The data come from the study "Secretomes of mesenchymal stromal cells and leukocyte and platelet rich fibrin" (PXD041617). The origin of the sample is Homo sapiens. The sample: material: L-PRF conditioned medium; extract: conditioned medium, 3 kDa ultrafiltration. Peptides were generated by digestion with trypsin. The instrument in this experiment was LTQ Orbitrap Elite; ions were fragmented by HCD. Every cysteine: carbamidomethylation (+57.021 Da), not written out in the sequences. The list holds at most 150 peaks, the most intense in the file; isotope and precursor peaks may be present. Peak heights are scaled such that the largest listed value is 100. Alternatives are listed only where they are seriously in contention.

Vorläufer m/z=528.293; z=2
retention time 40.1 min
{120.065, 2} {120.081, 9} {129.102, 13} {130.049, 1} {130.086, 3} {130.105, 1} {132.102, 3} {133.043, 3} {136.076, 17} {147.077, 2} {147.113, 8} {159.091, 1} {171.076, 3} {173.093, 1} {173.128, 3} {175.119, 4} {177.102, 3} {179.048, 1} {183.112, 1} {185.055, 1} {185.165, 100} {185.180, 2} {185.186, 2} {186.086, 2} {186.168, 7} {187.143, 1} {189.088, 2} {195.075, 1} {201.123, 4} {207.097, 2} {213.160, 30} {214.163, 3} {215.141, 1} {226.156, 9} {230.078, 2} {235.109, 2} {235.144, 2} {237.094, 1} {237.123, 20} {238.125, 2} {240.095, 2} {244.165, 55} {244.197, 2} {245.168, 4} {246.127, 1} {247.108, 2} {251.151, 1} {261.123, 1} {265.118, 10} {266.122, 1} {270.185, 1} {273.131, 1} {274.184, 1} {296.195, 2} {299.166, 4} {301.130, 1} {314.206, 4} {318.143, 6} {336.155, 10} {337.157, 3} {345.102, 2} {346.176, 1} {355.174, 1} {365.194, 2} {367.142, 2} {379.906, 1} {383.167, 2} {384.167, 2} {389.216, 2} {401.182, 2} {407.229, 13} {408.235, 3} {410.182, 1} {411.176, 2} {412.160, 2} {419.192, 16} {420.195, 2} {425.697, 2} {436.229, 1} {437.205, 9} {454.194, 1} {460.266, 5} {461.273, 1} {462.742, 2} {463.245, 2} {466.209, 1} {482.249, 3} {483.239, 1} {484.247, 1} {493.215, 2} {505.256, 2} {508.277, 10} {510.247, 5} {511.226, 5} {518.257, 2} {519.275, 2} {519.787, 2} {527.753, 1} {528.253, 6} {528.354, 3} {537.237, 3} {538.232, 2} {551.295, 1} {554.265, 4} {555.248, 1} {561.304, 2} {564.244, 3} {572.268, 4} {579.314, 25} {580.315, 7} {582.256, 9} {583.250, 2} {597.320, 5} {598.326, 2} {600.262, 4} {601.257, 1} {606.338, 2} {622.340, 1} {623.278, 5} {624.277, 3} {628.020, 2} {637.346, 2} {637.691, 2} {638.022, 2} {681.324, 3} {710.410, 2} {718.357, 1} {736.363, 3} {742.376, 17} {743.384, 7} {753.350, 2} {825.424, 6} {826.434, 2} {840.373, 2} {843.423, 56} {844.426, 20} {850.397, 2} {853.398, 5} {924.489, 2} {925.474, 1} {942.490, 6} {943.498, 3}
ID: LVTYATYPK (confidence 99%)
Molecular formula: C51H78N10O14; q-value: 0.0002; Precursor neutral mass: 1054.571 Da
Annotation: {"147.113": "y1", "244.165": "y2", "407.229": "y3", "508.277": "y4", "579.314": "y5", "742.376": "y6", "843.423": "y7", "942.490": "y8", "213.160": "b2", "314.206": "b3", "129.102": "y1-H2O", "130.086": "y1-NH3", "226.156": "y2-H2O", "389.216": "y3-H2O", "246.127": "y4-NH3(2+)", "561.304": "y5-H2O", "924.489": "y8-H2O", "925.474": "y8-NH3", "462.742": "y8-H2O(2+)", "296.195": "b3-H2O", "185.165": "a2", "173.093": "int AT", "173.128": "int VT-CO", "183.112": "int VT-H2O", "201.123": "int VT", "235.109": "int YA", "237.123": "int TY-CO", "247.108": "int TY-H2O", "261.123": "int YP", "265.118": "int TY", "318.143": "int TYA-H2O", "336.155": "int TYA", "437.205": "int TYAT", "136.076": "Imm-Y", "130.105": "y1-H2O 13C", "214.163": "b2 13C", "238.125": "int TY-CO 13C", "245.168": "y2 13C", "266.122": "int TY 13C", "337.157": "int TYA 13C", "408.235": "y3 13C", "463.245": "y8-H2O(2+) 13C", "580.315": "y5 13C", "743.384": "y6 13C", "844.426": "y7 13C", "943.498": "y8 13C"}